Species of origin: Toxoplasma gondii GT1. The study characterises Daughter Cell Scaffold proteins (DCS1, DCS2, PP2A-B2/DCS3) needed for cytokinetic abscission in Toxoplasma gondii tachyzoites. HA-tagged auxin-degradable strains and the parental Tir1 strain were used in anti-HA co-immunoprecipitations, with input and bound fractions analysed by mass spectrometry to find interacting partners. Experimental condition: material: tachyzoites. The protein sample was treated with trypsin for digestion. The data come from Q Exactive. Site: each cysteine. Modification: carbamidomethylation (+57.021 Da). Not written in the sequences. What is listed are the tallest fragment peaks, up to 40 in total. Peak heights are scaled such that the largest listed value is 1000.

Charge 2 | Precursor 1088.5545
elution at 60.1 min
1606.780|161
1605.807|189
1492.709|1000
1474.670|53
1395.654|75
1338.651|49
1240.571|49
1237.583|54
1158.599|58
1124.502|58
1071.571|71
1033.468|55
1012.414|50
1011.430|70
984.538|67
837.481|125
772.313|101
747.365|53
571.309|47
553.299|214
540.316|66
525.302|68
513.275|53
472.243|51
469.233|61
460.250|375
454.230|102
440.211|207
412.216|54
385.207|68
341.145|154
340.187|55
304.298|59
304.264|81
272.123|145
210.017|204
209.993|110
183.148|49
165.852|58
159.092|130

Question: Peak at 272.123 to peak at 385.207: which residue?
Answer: The gap amounts to 113.084; the matching residue is leucine or isoleucine (L/I) at residue mass 113.084.

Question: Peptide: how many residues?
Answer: 20 residues.

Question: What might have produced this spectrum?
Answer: DGVLSVLPGTLLFECDPTSR [confident, 99%]

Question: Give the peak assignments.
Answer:
ion	m/z
y13	1492.709
y4	460.250
b6-H2O	553.299
y14	1605.807
b3	272.123
b5-H2O	454.230
y12	1395.654
y8	1011.430
b4	385.207
y9	1124.502
y10	1237.583
b5	472.243
y11	1338.651
b6	571.309